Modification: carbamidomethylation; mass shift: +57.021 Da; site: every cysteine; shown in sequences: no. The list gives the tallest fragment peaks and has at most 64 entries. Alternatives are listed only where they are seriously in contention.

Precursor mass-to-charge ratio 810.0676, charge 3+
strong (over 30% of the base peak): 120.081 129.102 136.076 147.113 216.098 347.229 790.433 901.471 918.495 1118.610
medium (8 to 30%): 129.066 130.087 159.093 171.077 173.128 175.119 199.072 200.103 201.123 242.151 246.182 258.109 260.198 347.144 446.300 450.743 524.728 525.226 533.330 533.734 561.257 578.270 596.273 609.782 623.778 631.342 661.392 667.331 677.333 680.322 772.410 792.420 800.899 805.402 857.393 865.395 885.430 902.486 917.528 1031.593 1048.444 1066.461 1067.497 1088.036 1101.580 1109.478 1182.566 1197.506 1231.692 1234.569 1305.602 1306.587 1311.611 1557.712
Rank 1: TNMENKFNSMLSLQEQSVSLK
Reliability: 0.99
Alternatives: -
PTMs: none
Monoisotopic mass: 2427.1774 Da
Mass error: +1.5 ppm
Explained intensity: 70%
Backbone bonds with an ion: 15 of 20
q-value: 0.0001
Source protein: Vitellogenin domain-containing protein (pum2, A0A8C4GTF6)
Neutral mass: 2427.181 Da
Order not shown by the fragments: T1-N2, E4-F7, N8-S9
Peak annotations:
y1+ 147.113
y2+ 260.198
y3+ 347.229
y4+ 446.300
y5+ 533.330
y6+ 661.392
y7+ 790.433
y8+ 918.495
y9+ 1031.593
y10+ 1118.610
y11+ 1231.692
b2+ 216.098
b3+ 347.144
b7+ 865.395
b9+ 1066.461
b9++ 533.734
b10+ 1197.506
y1-H2O+ 129.102
y1-NH3+ 130.087
y7-H2O+ 772.410
y8-NH3+ 901.471
y8-H2O++ 450.743
y10-NH3+ 1101.580
b2-NH3+ 199.072
b9-H2O+ 1048.444
b9-H2O++ 524.728
b9-NH3++ 525.226
internal-LS-CO 173.128
internal-LS 201.123
internal-LQ 242.151
internal-QE 258.109
imm. F 120.081

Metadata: The sample material stems from Dicentrarchus labrax. Experimental condition: material: blood serum. The proteins had been digested by trypsin. Data acquired on Orbitrap Exploris 480.